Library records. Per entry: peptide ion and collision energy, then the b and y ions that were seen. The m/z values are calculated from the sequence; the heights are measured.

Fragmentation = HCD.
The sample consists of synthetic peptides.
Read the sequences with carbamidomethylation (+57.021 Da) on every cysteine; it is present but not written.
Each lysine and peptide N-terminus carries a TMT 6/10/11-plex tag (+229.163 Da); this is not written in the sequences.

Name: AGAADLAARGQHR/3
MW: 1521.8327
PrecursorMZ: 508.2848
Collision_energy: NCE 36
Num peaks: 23
175.119 45 y1+
301.207 5 b1+
312.178 3 y2+
358.229 2 b2+
362.702 2 y6++
398.220 2 y7++
429.266 8 b3+
440.236 2 y3+
454.762 100 y8++
497.258 13 y4+
500.303 8 b4+
512.276 2 y9++
513.798 4 b9++
542.309 2 b10++
583.313 1 y11++
606.338 16 b11++
611.824 6 y12++
615.330 74 b5+
653.359 2 y5+
674.868 29 b12++
728.414 8 b6+
799.451 3 b7+
870.488 1 b8+

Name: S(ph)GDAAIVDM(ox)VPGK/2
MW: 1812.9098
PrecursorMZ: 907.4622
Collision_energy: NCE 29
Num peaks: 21
376.276 11 y1+
397.169 14 b1+
433.297 3 y2+
454.190 1 b2+
530.350 100 y3+
569.217 21 b3+
629.418 9 y4+
640.254 9 b4+
711.291 14 b5+
776.454 14 y5+
824.375 16 b6+
891.481 10 y6+
923.444 10 b7+
990.549 9 y7+
1038.471 13 b8+
1103.633 4 y8+
1174.670 3 y9+
1185.506 3 b9+
1245.707 7 y10+
1284.574 6 b10+
1417.756 2 y12+

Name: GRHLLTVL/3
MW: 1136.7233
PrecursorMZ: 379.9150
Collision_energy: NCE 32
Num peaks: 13
132.102 54 y1+
231.170 4 y2+
290.679 14 b3++
347.222 29 b4++
348.226 2 y6++
403.764 56 b5++
443.293 5 b2+
454.287 100 b6++
503.822 13 b7++
580.352 2 b3+
693.436 2 b4+
806.520 3 b5+
907.568 4 b6+

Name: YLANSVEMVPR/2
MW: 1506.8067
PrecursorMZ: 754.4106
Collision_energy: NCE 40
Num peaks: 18
175.119 68 y1+
272.172 100 y2+
371.240 28 y3+
393.234 38 b1+
502.281 21 y4+
506.318 20 b2+
577.355 11 b3+
631.323 4 y5+
691.398 14 b4+
730.392 5 y6+
778.430 22 b5+
817.424 2 y7+
877.498 9 b6+
931.467 5 y8+
1002.504 7 y9+
1006.541 19 b7+
1115.588 6 y10+
1137.581 4 b8+

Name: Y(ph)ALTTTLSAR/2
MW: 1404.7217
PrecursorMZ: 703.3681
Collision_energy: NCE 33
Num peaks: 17
175.119 100 y1+
246.156 13 y2+
333.188 28 y3+
446.272 20 y4+
473.200 30 b1+
544.237 26 b2+
547.320 18 y5+
648.367 29 y6+
657.321 33 b3+
749.415 35 y7+
758.369 25 b4+
859.416 18 b5+
862.499 20 y8+
933.536 36 y9+
960.464 15 b6+
1073.548 10 b7+
1231.617 19 b9+

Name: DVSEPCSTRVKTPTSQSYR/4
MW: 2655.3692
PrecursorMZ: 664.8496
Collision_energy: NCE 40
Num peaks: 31
175.119 58 y1+
338.182 5 y2+
345.197 47 b1+
425.214 7 y3+
444.266 25 b2+
531.298 36 b3+
551.648 3 y12+++
553.273 3 y4+
573.315 3 b11+++
580.658 5 y13+++
606.998 5 b12+++
631.306 7 b9++
640.305 8 y5+
648.859 7 y9++
660.340 100 b4+
666.353 47 y15+++
673.031 7 b14+++
698.393 7 y10++
702.042 5 b15+++
738.378 3 y17+++
741.353 7 y6+
744.728 14 b16+++
771.400 10 y18+++
773.739 5 b17+++
828.093 7 b18+++
838.405 22 y7+
870.484 5 y13++
939.453 7 y8+
950.499 5 y14++
999.025 19 y15++
1107.063 7 y17++

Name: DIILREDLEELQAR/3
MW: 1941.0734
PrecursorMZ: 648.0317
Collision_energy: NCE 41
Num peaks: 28
175.119 100 y1+
246.156 20 y2+
345.197 66 b1+
374.215 16 y3+
420.779 21 b5++
458.281 80 b2+
485.300 9 b6++
487.299 47 y4+
542.814 98 b7++
571.365 76 b3+
599.356 16 b8++
616.341 34 y5+
629.823 3 y10++
663.877 43 b9++
684.449 21 b4+
686.365 4 y11++
728.398 63 b10++
742.907 5 y12++
745.384 24 y6+
784.940 12 b11++
799.449 28 y13++
848.970 8 b12++
858.468 42 y7+
884.488 5 b13++
973.495 13 y8+
1102.537 15 y9+
1326.747 2 b9+
1455.789 4 b10+

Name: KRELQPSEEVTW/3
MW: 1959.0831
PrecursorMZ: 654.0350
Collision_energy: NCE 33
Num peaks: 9
205.097 29 y1+
306.145 31 y2+
436.790 1 b3++
557.361 9 b5++
649.403 4 b7++
713.925 18 b8++
778.446 100 b9++
827.980 34 b10++
878.504 14 b11++

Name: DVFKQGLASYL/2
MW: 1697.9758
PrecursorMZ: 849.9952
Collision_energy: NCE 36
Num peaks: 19
295.165 11 y2+
345.197 49 b1+
382.197 2 y3+
444.266 23 b2+
538.829 26 b5++
567.340 69 b6++
591.334 14 b3+
623.882 99 b7++
659.400 100 b8++
702.916 86 b9++
784.448 18 b10++
948.592 5 b4+
1076.651 4 b5+
1108.656 5 y8+
1133.672 5 b6+
1246.756 5 b7+
1255.725 5 y9+
1317.793 2 b8+
1354.793 4 y10+

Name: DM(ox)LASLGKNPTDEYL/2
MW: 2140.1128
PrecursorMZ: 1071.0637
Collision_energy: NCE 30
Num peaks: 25
295.165 2 y2+
345.197 41 b1+
492.233 10 b2+
605.317 10 b3+
645.878 13 b8++
676.354 17 b4+
702.900 47 b9++
737.335 14 y6+
751.426 3 b10++
763.386 11 b5+
801.950 12 b11++
851.378 6 y7+
859.463 100 b12++
876.470 9 b6+
923.985 50 b13++
933.491 3 b7+
1005.516 35 b14++
1208.636 4 y8+
1265.657 21 y9+
1290.749 3 b8+
1378.742 7 y10+
1404.792 3 b9+
1465.774 11 y11+
1536.811 7 y12+
1649.895 3 y13+

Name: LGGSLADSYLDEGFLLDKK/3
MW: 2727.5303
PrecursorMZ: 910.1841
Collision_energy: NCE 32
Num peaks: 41
343.254 23 b1+
367.270 100 y2++
376.276 24 y1+
400.276 6 b2+
424.784 7 y3++
457.297 5 b3+
481.326 10 y4++
537.868 10 y5++
544.329 8 b4+
611.402 8 y6++
639.913 27 y7++
657.413 12 b5+
704.434 56 y8++
728.450 11 b6+
733.534 18 y2+
761.948 10 y9++
818.490 9 y10++
843.477 40 b7+
848.561 18 y3+
900.021 4 y11++
930.509 18 b8+
943.537 36 y12++
961.645 21 y4+
1001.051 9 y13++
1036.569 9 y14++
1074.729 11 y5+
1093.573 19 b9+
1165.138 3 y17++
1177.138 8 b18++
1193.649 21 y18++
1206.657 9 b10+
1221.797 4 y6+
1321.684 26 b11+
1407.861 5 y8+
1450.726 7 b12+
1507.748 6 b13+
1522.888 8 y9+
1635.972 3 y10+
1654.816 4 b14+
1767.900 2 b15+
1996.011 8 b17+

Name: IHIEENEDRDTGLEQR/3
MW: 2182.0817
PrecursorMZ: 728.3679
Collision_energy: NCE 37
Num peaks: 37
175.119 60 y1+
240.660 5 b2++
297.202 5 b3++
303.178 100 y2+
343.254 54 b1+
361.724 20 b4++
426.245 13 b5++
432.220 8 y3+
480.313 70 b2+
483.266 8 b6++
487.754 55 y8++
545.268 42 y9++
547.788 4 b7++
593.397 23 b3+
602.326 19 y5+
605.301 2 b8++
609.789 3 y10++
666.811 31 y11++
683.352 8 b9++
703.373 63 y6+
722.440 17 b4+
731.332 25 y12++
740.865 26 b10++
791.389 2 b11++
795.853 20 y13++
818.400 28 y7+
819.900 23 b12++
851.482 15 b5+
852.395 25 y14++
876.442 22 b13++
920.925 63 y15++
940.963 51 b14++
965.525 10 b6+
974.501 9 y8+
1004.992 26 b15++
1094.568 9 b7+
1209.595 13 b8+

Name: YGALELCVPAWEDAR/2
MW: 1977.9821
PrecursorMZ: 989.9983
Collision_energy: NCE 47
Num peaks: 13
175.119 46 y1+
246.156 100 y2+
361.183 7 y3+
393.234 24 b1+
450.255 37 b2+
490.226 2 y4+
521.292 41 b3+
634.376 21 b4+
676.305 2 y5+
763.419 30 b5+
844.395 4 y7+
876.503 7 b6+
1036.533 2 b7+